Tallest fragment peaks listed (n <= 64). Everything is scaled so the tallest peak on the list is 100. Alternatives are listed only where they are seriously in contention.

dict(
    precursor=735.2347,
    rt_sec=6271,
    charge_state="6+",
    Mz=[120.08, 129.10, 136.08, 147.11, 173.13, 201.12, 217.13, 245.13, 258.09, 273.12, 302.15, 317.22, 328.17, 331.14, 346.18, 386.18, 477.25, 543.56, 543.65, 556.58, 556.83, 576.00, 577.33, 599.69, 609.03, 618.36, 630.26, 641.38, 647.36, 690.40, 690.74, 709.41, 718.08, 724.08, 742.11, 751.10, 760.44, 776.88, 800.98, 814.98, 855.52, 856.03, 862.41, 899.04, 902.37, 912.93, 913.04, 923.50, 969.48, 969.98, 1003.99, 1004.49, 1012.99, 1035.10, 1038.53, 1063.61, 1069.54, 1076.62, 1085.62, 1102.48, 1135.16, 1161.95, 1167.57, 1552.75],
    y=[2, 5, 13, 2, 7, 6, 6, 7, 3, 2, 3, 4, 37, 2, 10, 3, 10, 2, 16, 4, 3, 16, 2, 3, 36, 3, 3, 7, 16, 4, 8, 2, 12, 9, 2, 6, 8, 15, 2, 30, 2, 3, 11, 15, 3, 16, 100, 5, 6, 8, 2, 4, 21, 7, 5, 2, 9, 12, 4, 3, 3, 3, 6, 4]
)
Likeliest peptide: DSSKRKLTLTRLASAPVPFTVLSLTGNPC[Carbamidomethyl]KEDYLAVC[Carbamidomethyl]GLK
Estimated confidence: 99%
Runners-up: none close
Modifications: carbamidomethylation on C29 and carbamidomethylation on C37
Chemical formula: C194H325N53O59S2
Calculated mass: 4405.3502 Da
Precursor mass error: +3.3 ppm
Intensity explained: 88%
Bond coverage: 20 of 39
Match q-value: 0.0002
Marked peaks: y1 147.11 | y3 317.22 | y4 477.25 | y6 647.36 | y7 760.44 | y8 923.50 | y9 1038.53 | y10 1167.57 | y13 1552.75 | y13 2+ 776.88 | y15 2+ 862.41 | y16 2+ 912.93 | y17 2+ 969.48 | y18 2+ 1012.99 | y19 2+ 1069.54 | b15 2+ 814.98 | b15 3+ 543.65 | b16 3+ 576.00 | b17 2+ 913.04 | b17 3+ 609.03 | b18 3+ 641.38 | b19 2+ 1035.10 | b19 3+ 690.40 | b20 2+ 1085.62 | b20 3+ 724.08 | b21 2+ 1135.16 | b32 3+ 1161.95 | y1-H2O 129.10 | y18-H2O 2+ 1003.99 | y18-NH3 2+ 1004.49 | b10-H2O 2+ 556.83 | b20-H2O 2+ 1076.62 | int TV-CO 173.13 | int TV 201.12 | int PF-CO 217.13 | int PF 245.13 | int PC[Carbamidomethyl] 258.09 | int TGN 273.12 | int PFT-H2O 328.17 | int AVC[Carbamidomethyl] 331.14 | int PFT 346.18 | int PC[Carbamidomethyl]K 386.18 | int PC[Carbamidomethyl]KED 630.26 | immonium F 120.08 | immonium Y 136.08 | b19 3+ M+1 690.74 | y17 2+ M+1 969.98

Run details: The protein sample was treated with Asp-N for digestion. Instrument = Orbitrap Exploris 480; fragmentation = HCD.